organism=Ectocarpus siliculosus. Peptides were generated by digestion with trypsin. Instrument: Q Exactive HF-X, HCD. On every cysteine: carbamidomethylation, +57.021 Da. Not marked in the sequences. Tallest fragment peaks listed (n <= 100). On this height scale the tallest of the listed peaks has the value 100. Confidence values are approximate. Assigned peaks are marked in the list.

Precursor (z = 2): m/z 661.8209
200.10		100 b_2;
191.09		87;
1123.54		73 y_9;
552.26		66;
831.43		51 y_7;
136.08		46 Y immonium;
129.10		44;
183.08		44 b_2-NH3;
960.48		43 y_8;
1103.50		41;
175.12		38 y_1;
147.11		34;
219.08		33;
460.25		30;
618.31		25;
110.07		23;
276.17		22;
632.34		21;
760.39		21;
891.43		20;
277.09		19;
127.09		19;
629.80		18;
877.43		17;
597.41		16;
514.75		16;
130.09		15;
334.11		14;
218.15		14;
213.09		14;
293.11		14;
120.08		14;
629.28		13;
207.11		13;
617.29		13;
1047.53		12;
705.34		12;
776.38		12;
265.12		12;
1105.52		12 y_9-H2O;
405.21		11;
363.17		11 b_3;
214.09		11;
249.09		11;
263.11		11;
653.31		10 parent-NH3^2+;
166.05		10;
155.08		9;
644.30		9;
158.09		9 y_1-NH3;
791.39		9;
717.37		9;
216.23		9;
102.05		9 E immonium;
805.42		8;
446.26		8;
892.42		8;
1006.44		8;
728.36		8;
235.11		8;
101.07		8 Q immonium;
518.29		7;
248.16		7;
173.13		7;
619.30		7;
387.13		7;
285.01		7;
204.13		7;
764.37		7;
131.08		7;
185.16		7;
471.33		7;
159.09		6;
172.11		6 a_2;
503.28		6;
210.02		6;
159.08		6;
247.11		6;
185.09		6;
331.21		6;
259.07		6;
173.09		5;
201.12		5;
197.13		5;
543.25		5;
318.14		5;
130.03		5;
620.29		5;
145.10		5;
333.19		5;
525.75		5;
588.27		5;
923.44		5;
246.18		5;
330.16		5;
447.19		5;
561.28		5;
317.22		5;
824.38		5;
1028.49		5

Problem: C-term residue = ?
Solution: Arginine, symbol R.

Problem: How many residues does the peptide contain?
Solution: 11 residues long.

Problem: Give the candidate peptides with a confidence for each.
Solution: AQYETIAEQNR - 99%
Looks chimeric with: M(ox)EGLTASDEGAVK (2+), giving y_1 = 147.11, y_2 = 246.18, b_2 = 277.09, y_3 = 317.22, b_3 = 334.11, b_4 = 447.19, y_5 = 503.28, y_6 = 618.31, y_7 = 705.34, y_8 = 776.38, y_9 = 877.43, y_11 = 1047.53